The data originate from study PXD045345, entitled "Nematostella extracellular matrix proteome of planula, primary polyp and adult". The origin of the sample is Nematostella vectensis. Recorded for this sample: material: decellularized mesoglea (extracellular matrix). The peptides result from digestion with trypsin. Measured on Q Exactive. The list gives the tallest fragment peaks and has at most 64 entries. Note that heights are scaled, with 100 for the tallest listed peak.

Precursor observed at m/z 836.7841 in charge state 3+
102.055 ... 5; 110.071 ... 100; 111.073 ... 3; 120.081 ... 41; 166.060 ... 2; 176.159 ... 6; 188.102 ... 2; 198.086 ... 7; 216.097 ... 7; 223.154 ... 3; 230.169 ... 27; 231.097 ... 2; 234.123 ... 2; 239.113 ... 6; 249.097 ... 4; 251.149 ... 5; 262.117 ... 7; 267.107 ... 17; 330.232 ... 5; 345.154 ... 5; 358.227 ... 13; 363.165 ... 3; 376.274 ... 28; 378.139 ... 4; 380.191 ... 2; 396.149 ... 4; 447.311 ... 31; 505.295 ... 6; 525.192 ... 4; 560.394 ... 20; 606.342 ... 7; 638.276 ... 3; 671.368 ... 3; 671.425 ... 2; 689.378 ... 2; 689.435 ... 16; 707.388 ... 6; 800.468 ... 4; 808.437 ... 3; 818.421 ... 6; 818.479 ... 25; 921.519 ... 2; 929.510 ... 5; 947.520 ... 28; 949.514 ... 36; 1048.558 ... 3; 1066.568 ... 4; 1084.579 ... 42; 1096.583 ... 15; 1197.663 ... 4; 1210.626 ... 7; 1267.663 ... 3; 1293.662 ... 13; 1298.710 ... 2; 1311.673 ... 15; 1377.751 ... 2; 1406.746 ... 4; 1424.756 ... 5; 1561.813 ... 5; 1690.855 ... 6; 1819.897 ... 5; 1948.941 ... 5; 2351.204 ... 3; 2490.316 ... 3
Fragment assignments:
376.274  y1 +K(tmt)
447.311  y2 +A
560.394  y3 +L
689.435  y4 +E
818.479  y5 +E
947.520  y6 +E
1084.579  y7 +H
1197.663  y8 +L
1298.710  y9 +T
358.227  b1 +(tmt)-Q
505.295  b2 +F
606.342  b3 +T
707.388  b4 +T
949.514  b6 +EL
1096.583  b7 +F
1210.626  b8 +N
1311.673  b9 +T
1424.756  b10 +L
1561.813  b11 +H
1690.855  b12 +E
1819.897  b13 +E
1948.941  b14 +E
671.425  y4-H2O
800.468  y5-H2O
929.510  y6-H2O
1066.568  y7-H2O
689.378  b4-H2O
818.421  b5-H2O
1293.662  b9-H2O
1406.746  b10-H2O
330.232  a1
921.519  a6
188.102  int. NT-CO
198.086  int. NT-H2O
216.097  int. NT
223.154  int. LH-CO
231.097  int. TE
234.123  int. FN-CO
239.113  int. HE-CO
249.097  int. HE-H2O
251.149  int. LH
262.117  int. FN
267.107  int. HE
345.154  int. FNT-H2O
363.165  int. FNT
378.139  int. HEE-H2O
380.191  int. LHE
396.149  int. HEE
525.192  int. HEEE
102.055  Imm-E
110.071  Imm-H
120.081  Imm-F
230.169  whole tag
111.073  Imm-H+i
Candidate sequences: {"(tmt)-QFTTELFNTLHEEELAK(tmt)": "confident"}
PTMs: a TMT 6/10/11-plex tag on the N-terminus and a TMT 6/10/11-plex tag on K17
Molecular formula: C108[13C]8H180N24[15N]2O35
Bonds covered: 15 of 16
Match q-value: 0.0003
Taxon: Nematostella vectensis
Precursor neutral mass: 2507.330 Da